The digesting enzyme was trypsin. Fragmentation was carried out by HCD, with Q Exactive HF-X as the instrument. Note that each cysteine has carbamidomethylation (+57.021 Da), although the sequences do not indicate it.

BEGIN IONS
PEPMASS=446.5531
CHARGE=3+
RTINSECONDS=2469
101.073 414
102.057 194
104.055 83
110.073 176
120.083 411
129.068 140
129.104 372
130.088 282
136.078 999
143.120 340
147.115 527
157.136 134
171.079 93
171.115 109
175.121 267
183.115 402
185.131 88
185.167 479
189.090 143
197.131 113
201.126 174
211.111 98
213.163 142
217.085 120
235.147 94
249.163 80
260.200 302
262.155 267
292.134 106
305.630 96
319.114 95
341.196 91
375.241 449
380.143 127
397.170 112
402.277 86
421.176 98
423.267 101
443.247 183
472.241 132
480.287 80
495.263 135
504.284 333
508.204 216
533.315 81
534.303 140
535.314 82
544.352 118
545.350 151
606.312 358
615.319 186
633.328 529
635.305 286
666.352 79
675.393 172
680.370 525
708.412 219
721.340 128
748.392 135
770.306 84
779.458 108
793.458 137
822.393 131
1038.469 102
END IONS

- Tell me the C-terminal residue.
  That is lysine (K).

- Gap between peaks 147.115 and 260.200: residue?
  A difference of 113.085 is observed; it matches leucine or isoleucine (L/I), residue mass 113.084.

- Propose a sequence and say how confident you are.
  1. QMHQFDQYLK	0.99

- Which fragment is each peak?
  y1 (147.12) | y2 (260.20) | y3 (423.27) | y5 (666.35) | b3 (397.17) | y1-H2O (129.10) | y1-NH3 (130.09) | y4-H2O (533.32) | y4-NH3 (534.30) | b3-NH3 (380.14) | b4-NH3 (508.20) | b6-NH3 (770.31) | a1 (101.07) | immonium M (104.06) | immonium H (110.07) | immonium F (120.08) | immonium Y (136.08)
Probable second peptide in the scan: KWQYVEEISR, charge 3, m/z 446.57; its peaks: y1 (175.12) | y2 (262.16) | y3 (375.24) | b3 (443.25) | y4 (504.28) | b4 (606.31) | y5 (633.33)